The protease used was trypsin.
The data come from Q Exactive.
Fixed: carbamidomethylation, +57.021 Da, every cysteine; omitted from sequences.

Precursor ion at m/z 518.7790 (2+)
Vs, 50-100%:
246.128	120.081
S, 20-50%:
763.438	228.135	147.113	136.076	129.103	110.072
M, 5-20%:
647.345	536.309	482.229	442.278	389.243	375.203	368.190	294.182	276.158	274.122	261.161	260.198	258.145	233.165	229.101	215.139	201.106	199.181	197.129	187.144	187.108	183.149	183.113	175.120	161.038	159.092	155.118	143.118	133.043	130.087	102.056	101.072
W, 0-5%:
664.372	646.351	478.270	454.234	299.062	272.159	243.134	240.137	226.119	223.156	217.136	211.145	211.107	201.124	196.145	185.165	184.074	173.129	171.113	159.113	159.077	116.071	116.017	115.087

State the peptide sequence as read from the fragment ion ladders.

Given a precursor m/z of 518.7790 and a charge of 2+, the neutral mass equals 1035.543 Da.

The y ions, taken from the C-terminus, build up from water plus a proton (19.018):
y1 147.113: +128.095 = K
y2 276.158: +129.045 = E
y3 389.243: +113.085 = L/I
y4 536.309: +147.066 = F
y5 664.372: +128.063 = Q
y6 763.438: +99.066 = V
MH+ minus the last y ion: 273.11 = maybe C(+57.02) + L/I, or S + W; order not shown

Result: [gap 273.11]VQFLEK, incomplete where a mass is shown. Any L could be I.

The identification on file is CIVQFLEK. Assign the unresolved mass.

Gap 273.11 -> C(cam)I (273.115)
Peptide mass: 1035.542 Da (calculated).

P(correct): 99%
Peaks accounted for: 101.072 immonium Q | 102.056 immonium E | 120.081 immonium F | 129.103 y1-H2O+ | 130.087 y1-NH3+ | 133.043 a1+ | 147.113 y1+ | 215.139 internal-LE-CO | 228.135 internal-VQ | 233.165 internal-FL-CO | 243.134 internal-LE | 246.128 a2+ | 258.145 y2-H2O+ | 261.161 internal-FL | 274.122 b2+ | 276.158 y2+ | 375.203 internal-VQF | 389.243 y3+ | 536.309 y4+ | 646.351 y5-H2O+ | 647.345 y5-NH3+ | 664.372 y5+ | 763.438 y6+